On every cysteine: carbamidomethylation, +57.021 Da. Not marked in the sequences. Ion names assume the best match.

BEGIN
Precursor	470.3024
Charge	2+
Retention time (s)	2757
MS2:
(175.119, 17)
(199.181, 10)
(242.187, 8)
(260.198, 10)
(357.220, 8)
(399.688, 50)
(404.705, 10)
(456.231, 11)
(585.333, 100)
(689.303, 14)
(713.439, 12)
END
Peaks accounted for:
175.119  y1
199.181  a2
242.187  internal LK
357.220  y6 2+
585.333  y5
713.439  y6
Best match: LLKPVVDR [probable]
Modified residues: none
Chemical formula: C43H78N12O11
Calculated monoisotopic mass: 938.5913 Da
Precursor mass error: -1.1 ppm
Cleavages seen: 3 of 7
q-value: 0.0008

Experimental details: The biological source of the sample is Pseudomonas aeruginosa PAO1. Sample details: material: cells; medium: M9 minimal medium; time: 16 h (mid-log phase). The digestion used trypsin. Source instrument: Q Exactive.